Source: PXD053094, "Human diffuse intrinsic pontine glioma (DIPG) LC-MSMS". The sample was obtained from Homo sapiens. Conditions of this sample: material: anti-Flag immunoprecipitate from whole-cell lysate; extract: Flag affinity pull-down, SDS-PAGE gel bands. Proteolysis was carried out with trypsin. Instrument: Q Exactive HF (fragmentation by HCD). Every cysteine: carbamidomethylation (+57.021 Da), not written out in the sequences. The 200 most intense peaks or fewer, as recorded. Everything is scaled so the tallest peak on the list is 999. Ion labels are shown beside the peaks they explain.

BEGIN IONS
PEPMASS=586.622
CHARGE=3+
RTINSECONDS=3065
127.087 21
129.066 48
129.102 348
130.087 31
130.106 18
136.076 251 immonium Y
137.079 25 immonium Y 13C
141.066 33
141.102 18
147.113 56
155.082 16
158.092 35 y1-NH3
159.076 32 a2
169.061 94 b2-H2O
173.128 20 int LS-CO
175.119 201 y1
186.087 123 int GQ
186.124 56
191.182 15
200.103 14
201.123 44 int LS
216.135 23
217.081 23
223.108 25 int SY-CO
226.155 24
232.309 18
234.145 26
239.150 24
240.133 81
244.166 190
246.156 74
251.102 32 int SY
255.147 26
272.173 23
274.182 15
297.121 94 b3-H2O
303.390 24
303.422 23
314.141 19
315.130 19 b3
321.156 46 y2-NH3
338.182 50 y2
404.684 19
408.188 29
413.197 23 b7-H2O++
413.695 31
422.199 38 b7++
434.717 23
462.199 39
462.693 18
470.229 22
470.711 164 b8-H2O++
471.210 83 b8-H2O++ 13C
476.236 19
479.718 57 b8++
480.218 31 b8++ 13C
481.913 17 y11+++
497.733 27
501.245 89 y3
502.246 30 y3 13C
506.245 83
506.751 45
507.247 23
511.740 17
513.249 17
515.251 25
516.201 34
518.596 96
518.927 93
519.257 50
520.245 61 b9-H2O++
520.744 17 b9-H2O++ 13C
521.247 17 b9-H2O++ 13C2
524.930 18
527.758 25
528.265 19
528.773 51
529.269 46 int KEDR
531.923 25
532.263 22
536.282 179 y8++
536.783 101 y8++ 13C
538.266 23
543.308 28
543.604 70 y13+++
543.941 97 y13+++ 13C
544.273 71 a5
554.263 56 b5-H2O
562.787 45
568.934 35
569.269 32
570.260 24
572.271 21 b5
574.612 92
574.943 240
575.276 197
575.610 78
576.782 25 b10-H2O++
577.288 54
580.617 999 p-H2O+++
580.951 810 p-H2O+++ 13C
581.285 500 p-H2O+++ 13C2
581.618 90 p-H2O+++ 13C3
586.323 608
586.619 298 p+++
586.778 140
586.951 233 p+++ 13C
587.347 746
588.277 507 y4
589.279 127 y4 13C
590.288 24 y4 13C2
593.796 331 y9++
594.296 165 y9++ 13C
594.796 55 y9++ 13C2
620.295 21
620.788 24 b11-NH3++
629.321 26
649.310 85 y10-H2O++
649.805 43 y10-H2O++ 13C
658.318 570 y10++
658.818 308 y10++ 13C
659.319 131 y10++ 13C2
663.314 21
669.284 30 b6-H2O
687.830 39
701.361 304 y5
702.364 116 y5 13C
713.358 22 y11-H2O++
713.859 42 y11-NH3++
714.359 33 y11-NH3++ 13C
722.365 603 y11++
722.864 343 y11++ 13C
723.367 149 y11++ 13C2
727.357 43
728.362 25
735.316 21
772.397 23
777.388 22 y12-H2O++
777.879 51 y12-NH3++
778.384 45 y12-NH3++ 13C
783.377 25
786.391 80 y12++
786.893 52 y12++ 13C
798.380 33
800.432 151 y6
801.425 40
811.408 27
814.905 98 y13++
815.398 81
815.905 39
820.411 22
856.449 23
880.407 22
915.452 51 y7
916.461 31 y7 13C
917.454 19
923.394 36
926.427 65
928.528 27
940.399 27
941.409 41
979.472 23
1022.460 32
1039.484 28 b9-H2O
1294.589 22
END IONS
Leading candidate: EGQKEDRDVLSYYR
Reliability: near certain
Mods: none; Chemical formula: C75H116N22O27; Bond coverage: 13 of 13; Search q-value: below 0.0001; Neutral mass: 1756.844 Da; Stretches of unproven order: none